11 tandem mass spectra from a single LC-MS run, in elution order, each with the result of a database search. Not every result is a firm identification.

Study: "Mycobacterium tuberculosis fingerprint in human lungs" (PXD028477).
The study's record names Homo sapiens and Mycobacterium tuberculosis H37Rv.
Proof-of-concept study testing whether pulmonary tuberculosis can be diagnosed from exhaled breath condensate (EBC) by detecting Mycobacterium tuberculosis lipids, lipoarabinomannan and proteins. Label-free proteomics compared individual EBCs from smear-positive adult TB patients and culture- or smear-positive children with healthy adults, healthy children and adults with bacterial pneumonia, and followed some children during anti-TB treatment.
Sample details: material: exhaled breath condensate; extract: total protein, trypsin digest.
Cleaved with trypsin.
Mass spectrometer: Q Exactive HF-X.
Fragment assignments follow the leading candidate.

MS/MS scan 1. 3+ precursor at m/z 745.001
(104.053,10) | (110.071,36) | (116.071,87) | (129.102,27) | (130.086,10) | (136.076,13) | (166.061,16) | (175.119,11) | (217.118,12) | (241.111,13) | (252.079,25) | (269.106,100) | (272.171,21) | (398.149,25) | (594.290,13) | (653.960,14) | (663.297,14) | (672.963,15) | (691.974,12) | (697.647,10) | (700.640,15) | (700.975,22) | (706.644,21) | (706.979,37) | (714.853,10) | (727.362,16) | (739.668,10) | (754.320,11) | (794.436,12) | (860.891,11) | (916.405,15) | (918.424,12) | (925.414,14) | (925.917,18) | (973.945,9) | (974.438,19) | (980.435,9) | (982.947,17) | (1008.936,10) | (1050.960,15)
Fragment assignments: {"269.106": "b2", "116.071": "y1", "110.071": "immonium H", "398.149": "b3", "974.438": "y19-NH3++", "982.947": "y19++", "727.362": "y8", "1050.960": "b20-NH3++", "241.111": "a2", "217.118": "y2", "918.424": "y18++", "104.053": "immonium M", "1008.936": "b19++", "973.945": "y19-H2O++", "980.435": "b18++"}
Best hit: MHEGDEGPGHHHK[+57.0215]PGLGEGTP (prob. 10%) / MHEGDEGPGH[+57.0215]HHKPGLGEGTP (prob. 5%) / MHEGDEGPGHH[+57.0215]HKPGLGEGTP (prob. 5%) / MHEGDEGPGHHH[+57.0215]KPGLGEGTP (prob. 5%)
Localization is not certain.

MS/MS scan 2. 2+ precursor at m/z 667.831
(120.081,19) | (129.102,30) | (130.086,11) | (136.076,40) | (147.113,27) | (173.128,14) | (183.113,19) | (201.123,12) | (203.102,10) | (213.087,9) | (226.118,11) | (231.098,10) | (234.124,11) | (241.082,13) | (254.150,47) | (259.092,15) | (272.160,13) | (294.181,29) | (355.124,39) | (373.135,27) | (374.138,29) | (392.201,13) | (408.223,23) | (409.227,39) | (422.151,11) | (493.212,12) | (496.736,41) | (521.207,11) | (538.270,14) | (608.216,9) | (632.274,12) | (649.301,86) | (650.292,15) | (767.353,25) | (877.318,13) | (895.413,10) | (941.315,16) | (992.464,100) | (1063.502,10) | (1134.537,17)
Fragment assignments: {"992.464": "y8", "254.150": "b3-H2O", "496.736": "y8++", "767.353": "y6", "183.113": "b2-H2O", "1134.537": "y10", "173.128": "a2", "272.160": "b3", "201.123": "b2", "1063.502": "y9", "895.413": "y7"}
Best hit: VTAAPQSVC[+119.0041]ALR (prob. 35%)

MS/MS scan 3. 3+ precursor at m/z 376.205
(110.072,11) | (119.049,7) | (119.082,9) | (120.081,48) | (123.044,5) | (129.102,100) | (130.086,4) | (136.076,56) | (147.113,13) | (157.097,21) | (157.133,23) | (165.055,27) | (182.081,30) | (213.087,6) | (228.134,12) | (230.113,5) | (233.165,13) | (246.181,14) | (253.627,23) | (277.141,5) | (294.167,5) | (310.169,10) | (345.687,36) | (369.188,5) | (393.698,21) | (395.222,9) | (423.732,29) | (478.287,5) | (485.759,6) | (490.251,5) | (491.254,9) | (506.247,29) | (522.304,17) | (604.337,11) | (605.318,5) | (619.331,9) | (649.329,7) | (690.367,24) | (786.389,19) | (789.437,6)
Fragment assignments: {"129.102": "a2", "136.076": "immonium Y", "182.081": "y1", "423.732": "b8++", "506.247": "internal-HRPD", "157.097": "b2", "393.698": "y6++", "786.389": "y6", "228.134": "b3", "110.072": "immonium H", "649.329": "y5", "213.087": "internal-PD", "485.759": "y8++", "369.188": "internal-RPD", "294.167": "internal-HR", "478.287": "internal-ALHR"}
Best hit: GVALHRPDVY (prob. 99%)

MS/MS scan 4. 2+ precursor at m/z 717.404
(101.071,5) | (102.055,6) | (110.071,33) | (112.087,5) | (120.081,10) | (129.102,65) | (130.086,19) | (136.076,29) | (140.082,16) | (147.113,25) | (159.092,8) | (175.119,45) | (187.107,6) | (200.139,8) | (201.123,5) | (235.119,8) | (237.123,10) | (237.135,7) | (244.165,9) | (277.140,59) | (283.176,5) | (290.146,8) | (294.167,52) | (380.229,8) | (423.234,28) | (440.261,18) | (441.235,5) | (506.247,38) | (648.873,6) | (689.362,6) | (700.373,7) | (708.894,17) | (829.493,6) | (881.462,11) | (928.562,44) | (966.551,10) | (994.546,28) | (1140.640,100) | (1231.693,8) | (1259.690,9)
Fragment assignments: {"1140.640": "y10", "277.140": "b2-NH3", "294.167": "b2", "175.119": "y1", "928.562": "y8", "506.247": "b4", "110.071": "immonium H", "136.076": "immonium Y", "994.546": "b8", "423.234": "y4-NH3", "440.261": "y4", "708.894": "precursor-NH3++", "881.462": "b7", "966.551": "a8", "1259.690": "b11", "1231.693": "a11", "829.493": "y7", "648.873": "y11++", "112.087": "immonium R-NH3", "441.235": "b7++"}
Best hit: HRPDVYLLPPAR (prob. 99%)

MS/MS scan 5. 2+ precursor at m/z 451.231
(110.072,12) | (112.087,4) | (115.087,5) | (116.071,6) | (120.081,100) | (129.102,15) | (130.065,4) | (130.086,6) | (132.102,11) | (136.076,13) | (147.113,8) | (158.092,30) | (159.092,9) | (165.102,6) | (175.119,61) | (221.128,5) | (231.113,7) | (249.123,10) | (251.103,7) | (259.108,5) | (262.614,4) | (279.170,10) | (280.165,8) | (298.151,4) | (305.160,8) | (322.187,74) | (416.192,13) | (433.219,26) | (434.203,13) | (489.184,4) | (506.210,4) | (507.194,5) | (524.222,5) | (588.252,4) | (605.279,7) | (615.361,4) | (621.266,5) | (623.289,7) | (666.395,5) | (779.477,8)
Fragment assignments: {"120.081": "immonium F", "158.092": "a2", "110.072": "immonium H", "132.102": "y1", "279.170": "y2", "623.289": "b6", "605.279": "b6-H2O", "507.194": "b5-NH3", "524.222": "b5", "506.210": "b5-H2O", "262.614": "b5++"}
Best hit: QGHNSVFL (prob. 45%)

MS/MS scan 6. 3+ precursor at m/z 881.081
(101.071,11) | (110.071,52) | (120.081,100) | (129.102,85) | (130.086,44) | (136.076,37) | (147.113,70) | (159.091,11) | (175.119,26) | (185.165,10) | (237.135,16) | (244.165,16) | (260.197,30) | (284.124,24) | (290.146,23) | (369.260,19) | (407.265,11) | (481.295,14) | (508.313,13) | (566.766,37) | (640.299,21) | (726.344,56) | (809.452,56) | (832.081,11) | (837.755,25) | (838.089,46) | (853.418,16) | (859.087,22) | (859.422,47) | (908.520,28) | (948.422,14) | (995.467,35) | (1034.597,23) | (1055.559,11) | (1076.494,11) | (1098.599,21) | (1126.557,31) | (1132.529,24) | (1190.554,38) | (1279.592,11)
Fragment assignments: no assignments
Best hit: no peptide assigned

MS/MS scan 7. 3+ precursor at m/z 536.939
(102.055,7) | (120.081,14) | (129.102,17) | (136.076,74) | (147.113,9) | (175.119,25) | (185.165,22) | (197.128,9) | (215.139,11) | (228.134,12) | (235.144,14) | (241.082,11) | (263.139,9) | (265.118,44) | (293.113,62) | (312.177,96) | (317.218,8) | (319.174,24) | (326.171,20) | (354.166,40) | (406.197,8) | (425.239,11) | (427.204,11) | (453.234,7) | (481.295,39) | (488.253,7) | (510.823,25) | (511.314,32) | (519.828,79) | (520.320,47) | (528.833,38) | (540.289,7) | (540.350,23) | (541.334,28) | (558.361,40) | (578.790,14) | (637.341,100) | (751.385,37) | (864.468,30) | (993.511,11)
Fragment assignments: {"637.341": "y5", "312.177": "y2", "136.076": "immonium Y", "293.113": "internal-YE", "265.118": "internal-YE-CO", "354.166": "b3", "751.385": "y6", "864.468": "y7", "175.119": "y1", "319.174": "y5++", "326.171": "a3", "235.144": "internal-VY-CO", "578.790": "y9++", "228.134": "internal-LN", "241.082": "b2", "427.204": "y3", "993.511": "y8", "425.239": "a4", "263.139": "internal-VY", "406.197": "internal-YEL", "102.055": "a1", "540.289": "y4", "453.234": "b4", "488.253": "y8-H2O++"}
Best hit: EE[-18.0106]LVYELNPLDHR (prob. 40%) / E[-18.0106]ELVYELNPLDHR (prob. 40%)
Localization is not certain.

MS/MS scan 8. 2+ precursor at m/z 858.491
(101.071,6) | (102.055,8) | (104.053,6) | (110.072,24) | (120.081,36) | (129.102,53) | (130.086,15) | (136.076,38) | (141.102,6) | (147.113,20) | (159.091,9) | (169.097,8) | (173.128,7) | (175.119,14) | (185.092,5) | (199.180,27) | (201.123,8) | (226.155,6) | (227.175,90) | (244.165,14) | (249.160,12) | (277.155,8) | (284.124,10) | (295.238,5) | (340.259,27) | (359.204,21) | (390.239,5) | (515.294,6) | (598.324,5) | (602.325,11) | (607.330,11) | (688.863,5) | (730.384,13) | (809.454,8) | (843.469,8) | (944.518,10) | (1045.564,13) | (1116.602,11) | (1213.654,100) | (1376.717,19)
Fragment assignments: {"1213.654": "y12", "227.175": "b2", "136.076": "immonium Y", "199.180": "a2", "340.259": "b3", "359.204": "y3", "1376.717": "y13", "175.119": "y1", "249.160": "internal-IY-CO", "602.325": "y6", "607.330": "y12++", "277.155": "internal-IY", "102.055": "immonium E", "515.294": "y5", "390.239": "internal-LIY", "688.863": "y13++", "185.092": "internal-PS", "598.324": "y12-H2O++"}
Best hit: LLIYKAS[-18.0106]TLESGVPSR (prob. 15%) / LLIYKAST[-18.0106]LESGVPSR (prob. 10%) / LLIYKASTLE[-18.0106]SGVPSR (prob. 10%)
Localization is not certain.

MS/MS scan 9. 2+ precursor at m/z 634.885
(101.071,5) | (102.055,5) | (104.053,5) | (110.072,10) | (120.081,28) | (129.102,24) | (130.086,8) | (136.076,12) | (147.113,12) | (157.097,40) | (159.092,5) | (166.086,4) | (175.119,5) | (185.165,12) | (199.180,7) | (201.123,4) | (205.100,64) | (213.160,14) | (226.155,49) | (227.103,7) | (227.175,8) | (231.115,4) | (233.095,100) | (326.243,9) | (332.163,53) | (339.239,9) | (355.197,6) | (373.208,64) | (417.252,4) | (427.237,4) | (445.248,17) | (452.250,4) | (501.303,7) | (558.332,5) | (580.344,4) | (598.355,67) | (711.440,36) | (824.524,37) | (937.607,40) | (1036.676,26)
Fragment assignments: {"233.095": "b2", "598.355": "y5", "205.100": "a2", "373.208": "y3", "332.163": "b3", "226.155": "internal-PK", "937.607": "y8", "824.524": "y7", "711.440": "y6", "1036.676": "y9", "129.102": "y1-H2O", "445.248": "b4", "213.160": "internal-VL", "185.165": "internal-VL-CO", "147.113": "y1", "339.239": "internal-LPK", "326.243": "internal-VLI", "227.175": "internal-LI", "130.086": "y1-NH3", "501.303": "y4", "199.180": "internal-LI-CO", "227.103": "internal-PE", "355.197": "y3-H2O", "104.053": "immonium M", "558.332": "b5", "102.055": "immonium E", "452.250": "internal-PKPE", "417.252": "a4", "580.344": "y5-H2O", "231.115": "internal-MV", "427.237": "b4-H2O"}
Best hit: TMVLILPKPEK (prob. 99%)

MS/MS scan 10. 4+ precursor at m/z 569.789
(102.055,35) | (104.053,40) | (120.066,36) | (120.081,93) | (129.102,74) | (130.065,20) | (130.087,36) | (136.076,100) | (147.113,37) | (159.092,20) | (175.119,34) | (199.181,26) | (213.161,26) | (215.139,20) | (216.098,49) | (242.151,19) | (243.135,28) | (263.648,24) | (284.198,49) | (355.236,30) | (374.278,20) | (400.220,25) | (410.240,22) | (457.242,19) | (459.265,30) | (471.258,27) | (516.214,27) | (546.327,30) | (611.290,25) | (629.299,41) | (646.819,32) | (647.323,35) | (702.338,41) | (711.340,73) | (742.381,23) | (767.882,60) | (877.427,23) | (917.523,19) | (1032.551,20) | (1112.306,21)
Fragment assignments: {"129.102": "y1-H2O", "711.340": "y11++", "767.882": "y12++", "629.299": "b6", "702.338": "y11-H2O++", "104.053": "immonium M", "147.113": "y1", "130.087": "y1-NH3", "102.055": "immonium E", "647.323": "y10++ 13C", "646.819": "y10++", "459.265": "y7++", "546.327": "y5", "243.135": "internal-EL", "516.214": "b5", "400.220": "internal-GDKV", "611.290": "b6-H2O", "742.381": "b7", "215.139": "internal-EL-CO", "159.092": "immonium W", "1032.551": "y8", "374.278": "y3", "917.523": "y7"}
Best hit: MGPTELLIEMEDWK[+57.0215]GDKVK (prob. 70%)

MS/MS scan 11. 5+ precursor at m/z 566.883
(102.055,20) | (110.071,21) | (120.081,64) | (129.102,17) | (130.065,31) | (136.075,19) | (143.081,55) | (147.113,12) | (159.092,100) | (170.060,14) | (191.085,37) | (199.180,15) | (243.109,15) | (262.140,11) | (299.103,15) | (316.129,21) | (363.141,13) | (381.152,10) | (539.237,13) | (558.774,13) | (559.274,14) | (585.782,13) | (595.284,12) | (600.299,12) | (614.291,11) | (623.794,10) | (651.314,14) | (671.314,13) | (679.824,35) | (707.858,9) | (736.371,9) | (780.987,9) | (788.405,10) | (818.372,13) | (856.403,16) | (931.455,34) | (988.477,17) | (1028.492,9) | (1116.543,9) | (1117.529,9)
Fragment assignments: {"159.092": "immonium W", "120.081": "immonium F", "191.085": "a2", "679.824": "y11++", "931.455": "b9", "110.071": "immonium H", "316.129": "internal-WE", "102.055": "immonium E", "129.102": "y1-H2O", "243.109": "internal-NQ", "559.274": "b10++", "818.372": "b8", "558.774": "y9++", "671.314": "y11-NH3++", "147.113": "y1", "614.291": "y10-NH3++", "262.140": "y2", "623.794": "b11++", "788.405": "y6", "736.371": "y12++", "1117.529": "b10", "1116.543": "y9"}
Best hit: SMGGKEDLIWELLNQAQEHFGK[+57.0215]DK (prob. 25%) / SMGGKEDLIWELLNQAQEH[+57.0215]FGKDK (prob. 15%)
Localization is not certain.